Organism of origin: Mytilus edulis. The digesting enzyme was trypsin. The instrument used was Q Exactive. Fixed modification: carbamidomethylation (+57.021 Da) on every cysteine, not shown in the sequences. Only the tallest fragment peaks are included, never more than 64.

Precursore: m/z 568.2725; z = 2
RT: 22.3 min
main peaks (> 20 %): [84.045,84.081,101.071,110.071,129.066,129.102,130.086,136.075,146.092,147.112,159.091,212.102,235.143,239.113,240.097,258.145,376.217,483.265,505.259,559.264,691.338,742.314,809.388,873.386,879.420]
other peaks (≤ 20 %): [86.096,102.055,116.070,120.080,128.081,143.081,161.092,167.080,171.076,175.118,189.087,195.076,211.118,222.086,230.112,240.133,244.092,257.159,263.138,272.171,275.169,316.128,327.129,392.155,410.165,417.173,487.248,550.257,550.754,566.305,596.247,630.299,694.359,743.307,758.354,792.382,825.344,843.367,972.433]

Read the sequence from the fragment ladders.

Precursor at m/z 568.2725 and 2+, hence neutral mass 1134.530 Da.

Reading from the C-terminal end, the y series starts at water plus a proton (19.018):
y1 147.112: +128.094 = K
y2 275.169: +128.057 = Q
y3 376.217: +101.048 = T
y4 505.259: +129.042 = E
y5 691.338: +186.079 = W
y6 792.382: +101.044 = T
y7 879.420: +87.038 = S
From the end of the y ladder to the whole peptide (MH+): 256.12 = a mass that would fit Q + Q

These singly charged ions give only part of the sequence: [256.12 Da]STWETQK.

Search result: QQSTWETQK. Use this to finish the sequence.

Gap 256.12 -> QQ (256.117)
Whole peptide: calculated 1134.531 Da, measured 1134.530.

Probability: 0.99
Annotated peaks: y1+ (147.112); y2+ (275.169); y3+ (376.217); y4+ (505.259); y5+ (691.338); y6+ (792.382); y7+ (879.420); y1-H2O+ (129.102); y1-NH3+ (130.086); y2-H2O+ (257.159); y2-NH3+ (258.145); y4-H2O+ (487.248); b2-H2O+ (239.113); b2-NH3+ (240.097); b3-NH3+ (327.129); b6-H2O+ (742.314); b7-H2O+ (843.367); a1+ (101.071); parent-H2O++ (559.264); int TWE (417.173); E-H2O immonium (84.045); K-NH3 immonium (84.081); E immonium (102.055); W immonium (159.091)
Likely co-fragmented peptide: VYDQM[Oxidation]PNPR (2+), giving y1+ (175.118); b2+ (263.138); y2+ (272.171); y4+ (483.265); y5+ (630.299); y6+ (758.354); y7+ (873.386)